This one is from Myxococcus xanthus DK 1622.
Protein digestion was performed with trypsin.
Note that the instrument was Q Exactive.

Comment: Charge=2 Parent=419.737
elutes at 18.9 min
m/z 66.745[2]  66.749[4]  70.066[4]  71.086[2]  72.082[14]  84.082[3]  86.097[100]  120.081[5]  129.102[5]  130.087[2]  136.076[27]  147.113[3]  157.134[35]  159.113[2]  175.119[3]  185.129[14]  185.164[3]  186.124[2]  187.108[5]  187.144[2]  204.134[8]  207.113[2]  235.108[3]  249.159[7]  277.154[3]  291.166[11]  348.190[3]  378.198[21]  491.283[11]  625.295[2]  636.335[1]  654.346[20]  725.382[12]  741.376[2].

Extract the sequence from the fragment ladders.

Precursor (2+) at m/z 419.737: neutral mass 837.459 Da.

Here is the y series, read from the C-terminus and starting from water plus a proton (19.018):
y1 147.113: +128.095 = K
y2 204.134: +57.021 = G
y3 291.166: +87.032 = S
y4 378.198: +87.032 = S
y5 491.283: +113.085 = L/I
y6 654.346: +163.063 = Y
y7 725.382: +71.036 = A
From the last y ion to the whole peptide (MH+): 113.08 = L/I

From the N-terminus, the b series, with one proton (1.007) as its origin:
b2 185.129: +184.122 = maybe A + L/I; order not shown
b3 348.190: +163.061 = Y

This spectrum was matched to LAYLSSGK, which has a computed mass of 837.460 Da. The masses do not tell L from I, so that choice is not read from the ladders.

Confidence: high
Labelled peaks: 147.113 (y1 +K) | 204.134 (y2 +G) | 291.166 (y3 +S) | 378.198 (y4 +S) | 491.283 (y5 +L) | 654.346 (y6 +Y) | 725.382 (y7 +A) | 185.129 (b2 +LA) | 348.190 (b3 +Y) | 129.102 (y1-H2O) | 130.087 (y1-NH3) | 186.124 (y2-H2O) | 187.108 (y2-NH3) | 636.335 (y6-H2O) | 157.134 (a2) | 207.113 (int. AY-CO) | 235.108 (int. AY) | 249.159 (int. YL-CO) | 277.154 (int. YL) | 84.082 (imm. K-NH3) | 86.097 (imm. L/I) | 136.076 (imm. Y)